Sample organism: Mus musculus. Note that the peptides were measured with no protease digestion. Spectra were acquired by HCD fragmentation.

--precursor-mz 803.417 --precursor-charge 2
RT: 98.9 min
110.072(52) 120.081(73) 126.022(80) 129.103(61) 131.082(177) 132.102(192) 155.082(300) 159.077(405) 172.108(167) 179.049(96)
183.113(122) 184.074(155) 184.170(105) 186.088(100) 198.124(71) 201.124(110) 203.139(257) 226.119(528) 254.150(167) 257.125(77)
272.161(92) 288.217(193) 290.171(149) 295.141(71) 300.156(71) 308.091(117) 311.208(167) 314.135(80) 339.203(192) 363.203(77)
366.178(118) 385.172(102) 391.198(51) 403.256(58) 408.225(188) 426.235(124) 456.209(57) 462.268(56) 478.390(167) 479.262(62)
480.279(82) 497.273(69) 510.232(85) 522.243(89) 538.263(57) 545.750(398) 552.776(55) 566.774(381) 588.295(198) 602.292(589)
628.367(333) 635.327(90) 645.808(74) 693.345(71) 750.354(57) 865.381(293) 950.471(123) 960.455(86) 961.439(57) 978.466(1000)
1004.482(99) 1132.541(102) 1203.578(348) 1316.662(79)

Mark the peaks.
110.07 imm(H), 131.08 internal-SA-CO, 132.10 y1, 155.08 internal-PG, 159.08 internal-SA, 183.11 internal-LS-H2O, 186.09 b2, 201.12 internal-LS, 203.14 y2, 226.12 internal-PGA, 257.13 b3, 272.16 y3-H2O, 290.17 y3, 339.20 internal-LPGA, 366.18 internal-HLD, 403.26 y4, 426.24 internal-PGALS, 497.27 internal-PGALSA, 522.24 b6, 538.26 b11(2+), 566.77 b12(2+), 602.29 b13(2+), 628.37 y7, 635.33 b7, 693.35 b15-H2O(2+), 750.35 b8, 865.38 b9, 950.47 a10, 960.46 b10-H2O, 961.44 b10-NH3, 978.47 b10, 1132.54 b12, 1203.58 b13, 1316.66 b14

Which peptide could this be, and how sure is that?
ANAAGHLDDLPGALSAL, probability 99%

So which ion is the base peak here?
m/z 978.466 represents b10, namely the first 10 residues (ANAAGHLDDL), charge 1+.

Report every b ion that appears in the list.
b2, b3, b6, b7, b8, b9, b10, b11, b12, b13 and b14.

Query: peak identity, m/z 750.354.
At m/z 750.354 the ion is b8, which denotes the first 8 residues (ANAAGHLD), charge 1+.

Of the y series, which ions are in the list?
y1, y2, y3, y4 and y7.